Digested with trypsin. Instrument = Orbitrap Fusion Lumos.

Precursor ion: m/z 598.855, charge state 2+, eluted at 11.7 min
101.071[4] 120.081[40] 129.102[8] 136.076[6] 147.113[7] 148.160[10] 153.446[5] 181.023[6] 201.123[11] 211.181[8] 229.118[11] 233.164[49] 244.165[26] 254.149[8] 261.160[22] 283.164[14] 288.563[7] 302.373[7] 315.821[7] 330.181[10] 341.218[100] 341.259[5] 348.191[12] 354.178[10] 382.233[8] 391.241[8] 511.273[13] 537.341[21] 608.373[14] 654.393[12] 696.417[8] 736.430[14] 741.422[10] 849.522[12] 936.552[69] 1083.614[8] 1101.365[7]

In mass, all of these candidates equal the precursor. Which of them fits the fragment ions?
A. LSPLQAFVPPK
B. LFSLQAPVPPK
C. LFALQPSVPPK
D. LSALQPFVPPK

LFSLQAPVPPK, candidate B.

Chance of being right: 0.99
Ion assignments: y(3) = 341.218, y(9) = 936.552, a(2) = 233.164, imm. F = 120.081, y(2) = 244.165, b(2) = 261.160, y(5) = 537.341, y(6) = 608.373, y(7) = 736.430, y(8) = 849.522, b(3) = 348.191, int(SL) = 201.123, b(3)-H2O = 330.181, y(10) = 1083.614, y(1)-H2O = 129.102, y(1) = 147.113, imm. Q = 101.071